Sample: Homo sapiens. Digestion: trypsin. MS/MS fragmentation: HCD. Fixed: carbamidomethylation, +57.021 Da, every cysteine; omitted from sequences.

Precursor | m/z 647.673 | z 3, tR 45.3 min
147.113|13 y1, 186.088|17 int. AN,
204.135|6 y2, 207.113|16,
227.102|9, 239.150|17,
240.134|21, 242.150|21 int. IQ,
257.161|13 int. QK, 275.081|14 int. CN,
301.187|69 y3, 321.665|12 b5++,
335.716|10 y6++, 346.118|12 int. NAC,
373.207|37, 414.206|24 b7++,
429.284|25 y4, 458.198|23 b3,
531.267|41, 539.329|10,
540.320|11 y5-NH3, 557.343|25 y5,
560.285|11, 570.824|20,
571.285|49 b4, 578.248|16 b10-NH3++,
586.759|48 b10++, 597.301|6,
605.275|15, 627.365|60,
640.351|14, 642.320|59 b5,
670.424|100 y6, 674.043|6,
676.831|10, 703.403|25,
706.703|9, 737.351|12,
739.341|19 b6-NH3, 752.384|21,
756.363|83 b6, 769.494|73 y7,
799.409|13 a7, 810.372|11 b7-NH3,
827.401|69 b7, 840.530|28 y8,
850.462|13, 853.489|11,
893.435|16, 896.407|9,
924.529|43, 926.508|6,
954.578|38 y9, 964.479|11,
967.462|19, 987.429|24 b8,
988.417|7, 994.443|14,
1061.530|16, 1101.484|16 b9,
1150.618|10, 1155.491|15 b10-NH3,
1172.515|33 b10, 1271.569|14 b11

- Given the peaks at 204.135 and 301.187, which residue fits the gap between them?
  Observed 97.052, residue mass 97.053, matched to proline (P).

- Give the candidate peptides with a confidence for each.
    (+43.01)-REEIANACNAVIQKPGK (0.99)

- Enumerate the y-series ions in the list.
  y1, y2, y3, y4, y5, y6, y7, y8 and y9.

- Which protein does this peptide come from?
  Homeobox-containing protein 1 (HMBOX1, Q6NT76), residues 297 to 313.

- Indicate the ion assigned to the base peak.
  mz=670.424; ion=y6; description=the last 6 residues (IQKPGK), charge 1+

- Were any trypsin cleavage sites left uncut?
  1, on the C-terminal side of R1.